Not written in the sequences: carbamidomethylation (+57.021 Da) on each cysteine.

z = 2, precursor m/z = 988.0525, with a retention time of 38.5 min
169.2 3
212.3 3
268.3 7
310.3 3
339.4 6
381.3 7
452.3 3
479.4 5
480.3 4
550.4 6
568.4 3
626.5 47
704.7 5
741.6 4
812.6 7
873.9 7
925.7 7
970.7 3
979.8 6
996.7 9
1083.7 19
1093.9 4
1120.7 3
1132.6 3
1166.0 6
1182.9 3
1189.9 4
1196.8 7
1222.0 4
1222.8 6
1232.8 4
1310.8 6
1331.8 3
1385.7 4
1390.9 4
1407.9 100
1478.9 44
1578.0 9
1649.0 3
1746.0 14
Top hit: QTPAVAPNLSALADPVLAAR (confidence 0.99)
Modifications: none
Chemical formula: C87H147N25O27
Monoisotopic mass: 1974.0898 Da
Precursor mass error: +0.3 ppm
Intensity explained: 82%
Bond coverage: 13 of 19
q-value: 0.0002
Fragment annotation:
b2-H2O: 212.3
b3-NH3: 310.3
b4-NH3: 381.3
b5-H2O: 479.4
b6-H2O: 550.4
b6: 568.4
y6: 626.5
y14 2+: 704.7
y7: 741.6
y8: 812.6
y18 2+: 873.9
y9: 925.7
y10: 996.7
y11: 1083.7
y12: 1196.8
y13: 1310.8
b14-H2O: 1331.8
y14-NH3: 1390.9
y14: 1407.9
y15: 1478.9
y16: 1578.0
y17: 1649.0
y18: 1746.0

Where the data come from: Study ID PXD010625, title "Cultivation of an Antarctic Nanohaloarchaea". Sample conditions: run type: fraction series; organism: Candidatus Nanohaloarchaeum antarcticus with Halorubrum lacusprofundi (enrichment co-culture); material: cells (whole cell protein extract); extract: SDS-PAGE gel slice, in-gel trypsin digest; fraction: gel slice below 52 kDa. Protein digestion was performed with trypsin. The mass spectrometer used for acquisition was Orbitrap Fusion Lumos. Expect fragment mass errors of up to 0.5 m/z.